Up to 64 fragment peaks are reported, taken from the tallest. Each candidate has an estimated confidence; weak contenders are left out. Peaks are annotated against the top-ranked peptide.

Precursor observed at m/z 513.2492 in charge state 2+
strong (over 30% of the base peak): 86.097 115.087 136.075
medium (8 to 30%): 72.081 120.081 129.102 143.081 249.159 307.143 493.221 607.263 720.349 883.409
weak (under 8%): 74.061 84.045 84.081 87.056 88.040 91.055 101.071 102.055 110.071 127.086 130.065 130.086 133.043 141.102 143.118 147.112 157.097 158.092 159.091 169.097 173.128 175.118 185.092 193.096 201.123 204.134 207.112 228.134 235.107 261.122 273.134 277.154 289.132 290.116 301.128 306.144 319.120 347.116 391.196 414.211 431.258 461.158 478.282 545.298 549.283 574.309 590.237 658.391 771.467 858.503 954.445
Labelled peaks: 147.112 y1+ +K | 307.143 y2+ +C(+57.02) | 493.221 y3+ +W | 607.263 y4+ +N | 720.349 y5+ +L | 883.409 y6+ +Y | 954.445 y7+ +A | 143.081 b2+ +AA | 306.144 b3+ +Y | 129.102 y1-H2O+ | 130.086 y1-NH3+ | 289.132 y2-H2O+ | 290.116 y2-NH3+ | 590.237 y4-NH3+ | 115.087 a2+ | 207.112 int. AY-CO | 228.134 int. LN | 235.107 int. AY | 249.159 int. YL-CO | 273.134 int. NW-CO | 277.154 int. YL | 301.128 int. NW | 319.120 int. WC(+57.02)-CO | 347.116 int. WC(+57.02) | 391.196 int. YLN | 414.211 int. LNW | 461.158 int. NWC(+57.02) | 84.081 imm. K-NH3 | 86.097 imm. L/I | 87.056 imm. N | 133.043 imm. C(cam) | 136.075 imm. Y | 159.091 imm. W
Best match: AAYLNWC(+57.02)K
Reliability: 0.99
Calculated monoisotopic mass: 1024.4800 Da
Explained intensity: 82%
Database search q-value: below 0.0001
Residues the ladder does not order: none
Likely also present: APSLLNGGLGK/2 at m/z 513.80, with 169.097 b2+ | 204.134 y2+ | 431.258 y5+ | 658.391 y7+ | 771.467 y8+ | 858.503 y9+

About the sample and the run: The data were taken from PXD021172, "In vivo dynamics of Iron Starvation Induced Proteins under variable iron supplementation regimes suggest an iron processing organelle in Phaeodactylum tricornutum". Sample source (organism): Phaeodactylum tricornutum. enzyme=trypsin. The experiment used Q Exactive Plus as its mass spectrometer.